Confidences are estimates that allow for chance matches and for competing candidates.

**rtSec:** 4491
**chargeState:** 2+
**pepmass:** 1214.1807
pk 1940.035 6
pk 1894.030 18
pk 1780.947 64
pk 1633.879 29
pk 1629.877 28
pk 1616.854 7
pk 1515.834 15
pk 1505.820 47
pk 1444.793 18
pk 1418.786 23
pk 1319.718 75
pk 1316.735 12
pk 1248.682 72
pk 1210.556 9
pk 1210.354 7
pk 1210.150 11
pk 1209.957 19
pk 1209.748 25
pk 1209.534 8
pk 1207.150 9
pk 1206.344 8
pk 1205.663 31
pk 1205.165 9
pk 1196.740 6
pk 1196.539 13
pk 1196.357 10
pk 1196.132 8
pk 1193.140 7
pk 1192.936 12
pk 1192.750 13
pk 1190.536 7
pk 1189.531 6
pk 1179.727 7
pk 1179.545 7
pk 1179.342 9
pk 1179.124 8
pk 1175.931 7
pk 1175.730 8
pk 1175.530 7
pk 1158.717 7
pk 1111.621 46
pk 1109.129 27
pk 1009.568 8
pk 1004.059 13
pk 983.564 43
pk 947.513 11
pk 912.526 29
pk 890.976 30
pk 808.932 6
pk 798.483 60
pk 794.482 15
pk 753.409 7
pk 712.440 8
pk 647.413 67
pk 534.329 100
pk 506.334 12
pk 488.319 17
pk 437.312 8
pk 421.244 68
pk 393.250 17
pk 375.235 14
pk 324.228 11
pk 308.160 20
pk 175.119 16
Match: [Gln->pyro-Glu]-QVPLLIFQSVAHQANPNVLSLR (secure, 99%)
Modified residues: cyclisation to pyroglutamate on the N-terminus | Explained intensity: 82% | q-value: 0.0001 | Protein match: Glucose-6-phosphate 1-dehydrogenase (zwf, P73411) | Location: 374-395 | Taxon: Synechocystis sp.
Assignments: 175.119 = y1, 375.235 = y3, 488.319 = y4, 798.483 = y7, 912.526 = y8, 983.564 = y9, 1111.621 = y10, 1248.682 = y11, 1319.718 = y12, 1418.786 = y13, 1505.820 = y14, 753.409 = y14++, 1633.879 = y15, 1780.947 = y16, 890.976 = y16++, 1894.030 = y17, 947.513 = y17++, 1004.059 = y18++, 1109.129 = y20++, 308.160 = b3, 421.244 = b4, 534.329 = b5, 647.413 = b6, 794.482 = b7, 1009.568 = b9, 1316.735 = b12, 1444.793 = b13, 1515.834 = b14, 1629.877 = b15, 1940.035 = b18, 1616.854 = y15-NH3, 808.932 = y15-NH3++, 393.250 = a4, 506.334 = a5, 1205.165 = precursor-H2O++, 1205.663 = precursor-NH3++, 324.228 = int PLL, 437.312 = int PLLI, 712.440 = int PLLIFQ

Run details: Organism: Synechocystis sp. PCC 6803 substr. GT-I. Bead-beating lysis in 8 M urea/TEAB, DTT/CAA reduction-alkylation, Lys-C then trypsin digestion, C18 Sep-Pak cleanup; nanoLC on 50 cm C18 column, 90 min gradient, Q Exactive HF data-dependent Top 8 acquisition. The sample: strain: PCC 6803 substrain GT-I; material: cells; medium: BG-11; setting: turbidostat photobioreactor, artificial day-night light regime, 7% CO2. For digestion, trypsin was used. Recorded with HCD fragmentation (instrument: Q Exactive HF).